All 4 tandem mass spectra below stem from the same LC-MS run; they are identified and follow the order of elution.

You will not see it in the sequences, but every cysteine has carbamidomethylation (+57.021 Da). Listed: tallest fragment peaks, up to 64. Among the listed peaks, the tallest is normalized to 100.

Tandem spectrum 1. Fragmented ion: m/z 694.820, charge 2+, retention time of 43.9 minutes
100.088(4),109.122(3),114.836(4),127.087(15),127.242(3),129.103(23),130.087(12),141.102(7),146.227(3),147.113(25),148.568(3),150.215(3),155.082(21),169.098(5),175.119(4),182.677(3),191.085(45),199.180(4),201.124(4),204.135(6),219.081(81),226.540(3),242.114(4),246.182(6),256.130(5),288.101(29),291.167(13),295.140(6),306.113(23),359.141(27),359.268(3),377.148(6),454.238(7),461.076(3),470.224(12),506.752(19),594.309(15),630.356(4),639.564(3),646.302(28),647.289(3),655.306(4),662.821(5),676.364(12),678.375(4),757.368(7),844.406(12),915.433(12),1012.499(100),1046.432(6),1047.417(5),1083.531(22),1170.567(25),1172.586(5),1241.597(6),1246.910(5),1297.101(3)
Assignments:
  147.113 y1
  594.309 y6
  757.368 y7
  844.406 y8
  915.433 y9
  1012.499 y10
  506.752 y10++
  1083.531 y11
  1170.567 y12
  1241.597 y13
  219.081 b2
  306.113 b3
  377.148 b4
  129.103 y1-H2O
  130.087 y1-NH3
  155.082 b2-CH4SO
  242.114 b3-CH4SO
  288.101 b3-H2O
  359.141 b4-H2O
  191.085 a2
  662.821 precursor-CH4SO++
  141.102 AP-CO internal
  169.098 AP internal
  256.130 SAP internal
ID: M(ox)ASAPASYGSTTTK (confidence 0.99)
Modifications: oxidation on M1 | Molecular formula: C57H93N15O23S | Monoisotopic mass: 1387.6289 Da | Taxon: Homo sapiens | Neutral mass: 1387.625 Da

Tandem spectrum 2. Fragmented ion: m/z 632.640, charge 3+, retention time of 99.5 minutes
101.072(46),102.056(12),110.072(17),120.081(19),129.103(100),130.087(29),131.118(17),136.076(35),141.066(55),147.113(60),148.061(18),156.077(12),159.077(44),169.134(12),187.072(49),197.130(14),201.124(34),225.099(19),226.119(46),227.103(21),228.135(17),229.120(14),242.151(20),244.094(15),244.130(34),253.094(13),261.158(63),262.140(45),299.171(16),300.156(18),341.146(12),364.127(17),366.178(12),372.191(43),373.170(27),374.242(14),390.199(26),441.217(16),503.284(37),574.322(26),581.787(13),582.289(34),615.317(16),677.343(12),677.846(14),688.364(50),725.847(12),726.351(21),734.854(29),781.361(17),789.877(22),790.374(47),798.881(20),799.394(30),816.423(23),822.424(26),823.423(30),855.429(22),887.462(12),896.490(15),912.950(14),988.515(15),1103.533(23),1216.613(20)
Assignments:
  147.113 y1
  262.140 y2
  390.199 y3
  503.284 y4
  574.322 y5
  688.364 y6
  816.423 y7
  887.462 y8
  988.515 y9
  1103.533 y10
  1216.613 y11
  677.343 y12++
  734.854 y13++
  798.881 y14++
  855.429 y15++
  912.950 y16++
  187.072 b2
  300.156 b3
  129.103 y1-H2O
  130.087 y1-NH3
  244.130 y2-H2O
  372.191 y3-H2O
  373.170 y3-NH3
  799.394 y7-NH3
  725.847 y13-H2O++
  726.351 y13-NH3++
  789.877 y14-H2O++
  790.374 y14-NH3++
  159.077 a2
  201.124 DL-CO internal
  225.099 N(deam)H-CO internal
  229.120 DL internal
  242.151 LQ internal
  244.094 QN(deam) internal
  253.094 N(deam)H internal
  299.171 NAL internal
  366.178 N(deam)HL internal
  101.072 imm Q
  110.072 imm H
  677.846 y12++ M+1
ID: ADLQN(deam)HLDTAQNALQDK (confidence 0.90); ADLQ(deam)NHLDTAQNALQDK (confidence 0.10)
Modifications: deamidation on N5 | Molecular formula: C78H126N24O31 | Monoisotopic mass: 1894.9021 Da | Taxon: Homo sapiens | Neutral mass: 1894.898 Da

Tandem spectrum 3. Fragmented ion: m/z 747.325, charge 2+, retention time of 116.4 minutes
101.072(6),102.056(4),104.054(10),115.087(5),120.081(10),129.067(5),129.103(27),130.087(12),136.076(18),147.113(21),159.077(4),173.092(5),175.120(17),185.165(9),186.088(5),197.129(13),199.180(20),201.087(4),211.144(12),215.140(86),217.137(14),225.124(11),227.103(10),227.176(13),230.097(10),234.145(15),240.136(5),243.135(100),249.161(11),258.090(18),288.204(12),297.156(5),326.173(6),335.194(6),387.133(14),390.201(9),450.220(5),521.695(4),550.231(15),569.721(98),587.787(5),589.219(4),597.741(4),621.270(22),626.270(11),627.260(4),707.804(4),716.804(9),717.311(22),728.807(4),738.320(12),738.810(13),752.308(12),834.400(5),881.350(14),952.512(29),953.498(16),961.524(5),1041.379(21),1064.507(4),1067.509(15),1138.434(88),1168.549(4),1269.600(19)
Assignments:
  147.113 y1
  390.201 y3
  550.231 y4
  621.270 y5
  752.308 y6
  881.350 y7
  1041.379 y8
  1138.434 y9
  569.721 y9++
  626.270 y10++
  243.135 b2
  129.103 y1-H2O
  130.087 y1-NH3
  225.124 b2-H2O
  102.056 a1
  215.140 a2
  738.320 precursor-H2O++
  738.810 precursor-NH3++
  199.180 LL-CO internal
  211.144 LP internal
  227.176 LL internal
  230.097 PC-CO internal
  258.090 PC internal
  387.133 PCE internal
  104.054 imm M
ID: Q(deam)LLPCEMACNEK (confidence 0.99)
Modifications: deamidation on Q1 | Molecular formula: C60H100N16O22S3 | Monoisotopic mass: 1492.6360 Da | Taxon: Homo sapiens | Neutral mass: 1492.635 Da

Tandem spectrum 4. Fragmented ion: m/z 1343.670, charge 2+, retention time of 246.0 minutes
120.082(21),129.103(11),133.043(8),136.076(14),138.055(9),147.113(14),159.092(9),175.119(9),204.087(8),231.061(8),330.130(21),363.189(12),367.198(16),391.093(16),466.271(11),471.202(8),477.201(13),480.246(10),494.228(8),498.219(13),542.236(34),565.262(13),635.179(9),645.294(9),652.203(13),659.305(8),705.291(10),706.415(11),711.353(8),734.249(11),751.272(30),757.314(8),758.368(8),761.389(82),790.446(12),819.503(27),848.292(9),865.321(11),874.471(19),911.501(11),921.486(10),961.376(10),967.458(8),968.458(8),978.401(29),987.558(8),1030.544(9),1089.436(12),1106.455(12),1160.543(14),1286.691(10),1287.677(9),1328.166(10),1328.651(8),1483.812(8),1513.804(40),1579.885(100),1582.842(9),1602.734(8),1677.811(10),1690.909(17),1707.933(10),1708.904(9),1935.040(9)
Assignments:
  147.113 y1
  363.189 y3
  494.228 y4
  565.262 y5
  761.389 y7
  874.471 y8
  987.558 y9
  1286.691 y12
  1579.885 y15
  790.446 y15++
  1707.933 y16
  1935.040 y18
  231.061 b2
  391.093 b3
  652.203 b5
  751.272 b6
  865.321 b7
  978.401 b8
  1106.455 b9
  129.103 y1-H2O
  477.201 y4-NH3
  1690.909 y16-NH3
  635.179 b5-NH3
  734.249 b6-NH3
  848.292 b7-NH3
  961.376 b8-NH3
  1089.436 b9-NH3
  480.246 PPVGE internal
  120.082 imm F
  133.043 imm C(cam)
ID: DDCFNVNIQPPVGELLLPVAMSEK with an M+1 precursor (confidence 0.90)
Modifications: only the fixed ones | Molecular formula: C118H189N29O38S2 | Monoisotopic mass: 2684.3190 Da | Taxon: Homo sapiens | Neutral mass: 2685.325 Da (M+1 peak)

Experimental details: Organism(s): Homo sapiens. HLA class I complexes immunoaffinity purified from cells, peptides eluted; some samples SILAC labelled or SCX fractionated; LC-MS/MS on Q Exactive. Sample conditions: material: cells; extract: HLA class I bound peptides (immunoprecipitation); fraction: SCX fraction 1. Spectra were acquired by HCD fragmentation.